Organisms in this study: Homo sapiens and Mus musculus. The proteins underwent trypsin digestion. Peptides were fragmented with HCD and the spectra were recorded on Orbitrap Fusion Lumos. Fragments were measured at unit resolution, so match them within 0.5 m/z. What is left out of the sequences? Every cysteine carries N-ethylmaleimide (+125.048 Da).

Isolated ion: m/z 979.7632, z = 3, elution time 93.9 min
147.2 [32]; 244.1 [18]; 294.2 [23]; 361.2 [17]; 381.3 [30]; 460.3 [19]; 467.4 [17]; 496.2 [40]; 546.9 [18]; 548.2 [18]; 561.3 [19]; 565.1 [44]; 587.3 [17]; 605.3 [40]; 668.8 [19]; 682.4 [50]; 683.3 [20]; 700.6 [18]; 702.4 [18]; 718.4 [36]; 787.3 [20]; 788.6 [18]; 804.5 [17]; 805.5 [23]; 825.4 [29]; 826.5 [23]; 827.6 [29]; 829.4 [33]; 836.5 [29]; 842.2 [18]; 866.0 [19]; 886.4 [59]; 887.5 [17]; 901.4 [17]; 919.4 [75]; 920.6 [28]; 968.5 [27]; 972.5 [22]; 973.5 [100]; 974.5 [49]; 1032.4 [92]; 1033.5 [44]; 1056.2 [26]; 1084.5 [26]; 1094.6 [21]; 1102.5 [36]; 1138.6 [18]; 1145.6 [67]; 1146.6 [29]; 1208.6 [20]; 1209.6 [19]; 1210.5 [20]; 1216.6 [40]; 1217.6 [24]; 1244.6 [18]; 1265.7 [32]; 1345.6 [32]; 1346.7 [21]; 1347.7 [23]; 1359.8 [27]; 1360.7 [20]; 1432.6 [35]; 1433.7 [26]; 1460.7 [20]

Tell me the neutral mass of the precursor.
2936.268 Da [(m/z − 1.00728) × 3].

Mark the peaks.
y1 147.2 | y2 294.2 | y3 381.3 | b8(2+) 460.3 | y4 496.2 | b5 561.3 | y5 682.4 | y5 M+1 683.3 | b7 804.5 | y6 829.4 | y7 886.4 | y7 M+1 887.5 | b8-H2O 901.4 | b8 919.4 | b8 M+1 920.6 | y8 973.5 | y8 M+1 974.5 | b9 1032.4 | b9 M+1 1033.5 | y9-H2O 1084.5 | y9 1102.5 | b10 1145.6 | b10 M+1 1146.6 | y10 1216.6 | y10 M+1 1217.6 | y11 1345.6 | y11 M+1 1346.7 | b12 1347.7 | y12 1432.6 | y12 M+1 1433.7

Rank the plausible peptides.
KADM(+15.99)VNEDLLSDGTSENESGFWDSFK
Match confidence: 99%

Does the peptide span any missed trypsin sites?
After K1; 1 in total.

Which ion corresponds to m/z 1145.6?
m/z 1145.6 is b10: the first 10 residues (KADMVNEDLL), charge 1+.

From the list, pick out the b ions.
b5, b7, b8, b9, b10 and b12.

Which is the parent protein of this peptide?
UDP-glucose:glycoprotein glucosyltransferase 1 (UGGT1, Q9NYU2, Homo sapiens), residues 1212 to 1237.